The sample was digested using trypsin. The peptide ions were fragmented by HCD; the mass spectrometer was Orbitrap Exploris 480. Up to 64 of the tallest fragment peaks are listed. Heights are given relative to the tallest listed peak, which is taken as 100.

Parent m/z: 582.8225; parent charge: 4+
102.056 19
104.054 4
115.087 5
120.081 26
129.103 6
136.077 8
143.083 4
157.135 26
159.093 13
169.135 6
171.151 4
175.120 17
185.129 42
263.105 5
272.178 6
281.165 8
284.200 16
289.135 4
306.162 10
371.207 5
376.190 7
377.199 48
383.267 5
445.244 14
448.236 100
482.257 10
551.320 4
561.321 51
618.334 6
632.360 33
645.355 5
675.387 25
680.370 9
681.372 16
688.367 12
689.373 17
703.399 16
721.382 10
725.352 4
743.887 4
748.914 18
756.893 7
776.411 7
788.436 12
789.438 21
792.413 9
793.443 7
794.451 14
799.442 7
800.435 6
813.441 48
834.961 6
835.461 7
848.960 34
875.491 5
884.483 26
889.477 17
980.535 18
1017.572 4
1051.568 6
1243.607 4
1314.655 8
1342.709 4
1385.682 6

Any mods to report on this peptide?
No reportable modification.

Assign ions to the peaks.
- 175.12: y(1) +R
- 306.16: y(2) +M
- 377.20: y(3) +A
- 448.24: y(4) +A
- 561.32: y(5) +L
- 281.17: y(5)++
- 632.36: y(6) +A
- 703.40: y(7) +A
- 185.13: b(2) +IA
- 284.20: b(3) +V
- 383.27: b(4) +V
- 675.39: b(13)++
- 748.91: b(14)++ +F
- 813.44: b(15)++ +E
- 848.96: b(16)++ +A
- 884.48: b(17)++ +A
- 289.14: y(2)-NH3
- 157.14: a(2)
- 115.09: int AA-CO
- 143.08: int AA
- 263.11: int DF
- 102.06: imm. E
- 104.05: imm. M
- 120.08: imm. F

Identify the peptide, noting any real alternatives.
IAVVNKLDRPGADFEAALAAMR
Confidence: 99%